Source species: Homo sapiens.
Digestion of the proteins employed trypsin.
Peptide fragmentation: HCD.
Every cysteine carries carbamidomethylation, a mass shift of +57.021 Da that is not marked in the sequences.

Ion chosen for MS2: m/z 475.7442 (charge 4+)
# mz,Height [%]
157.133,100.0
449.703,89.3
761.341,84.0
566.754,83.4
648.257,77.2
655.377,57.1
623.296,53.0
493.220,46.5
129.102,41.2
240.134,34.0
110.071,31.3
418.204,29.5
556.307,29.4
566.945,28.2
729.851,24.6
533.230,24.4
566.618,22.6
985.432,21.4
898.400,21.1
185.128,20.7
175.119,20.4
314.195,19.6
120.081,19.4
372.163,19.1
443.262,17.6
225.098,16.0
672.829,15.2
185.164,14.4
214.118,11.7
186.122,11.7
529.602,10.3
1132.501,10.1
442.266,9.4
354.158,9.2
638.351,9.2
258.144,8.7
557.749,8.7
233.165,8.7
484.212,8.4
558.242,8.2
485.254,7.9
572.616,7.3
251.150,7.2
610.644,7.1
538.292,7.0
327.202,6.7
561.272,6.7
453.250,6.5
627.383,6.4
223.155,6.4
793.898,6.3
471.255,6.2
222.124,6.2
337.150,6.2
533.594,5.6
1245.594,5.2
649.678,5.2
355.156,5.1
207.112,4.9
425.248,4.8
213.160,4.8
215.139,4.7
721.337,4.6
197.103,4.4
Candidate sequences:
- AIEKNVLFSHLDDNER (prob. 99%)
Formula: C82H130N24O28; Calculated monoisotopic mass: 1898.9486 Da; Share of listed intensity explained: 84%; Bond coverage: 13 of 15; Protein: cAMP-dependent protein kinase type I-alpha regulatory subunit (PRKAR1A, P10644); Organism: Homo sapiens
Identified fragments: immonium H = 110.071, immonium F = 120.081, a2 = 157.133, y1 = 175.119, b2 = 185.128, VL-28 internal = 185.164, NV-28 internal = 186.122, SH-28 internal = 197.103, VL internal = 213.160, NV internal = 214.118, HL-28 internal = 223.155, SH internal = 225.098, EK-18 internal = 240.134, HL internal = 251.150, EK internal = 258.144, NVL internal = 327.202, FSH-18 internal = 354.158, FSH internal = 372.163, y3 = 418.204, b4 = 442.266, y7^2+ = 449.703, EKNV internal = 471.255, y8-18^2+ = 484.212, y8^2+ = 493.220, y13^3+ = 529.602, y4 = 533.230, b5 = 556.307, y9-18^2+ = 557.749, y9-17^2+ = 558.242, y9^2+ = 566.754, y14^3+ = 572.616, y10^2+ = 623.296, a6 = 627.383, b6-17 = 638.351, y5 = 648.257, b6 = 655.377, y11^2+ = 672.829, y12-17^2+ = 721.337, y12^2+ = 729.851, y6 = 761.341, y13^2+ = 793.898, y7 = 898.400, y8 = 985.432, y9 = 1132.501, y10 = 1245.594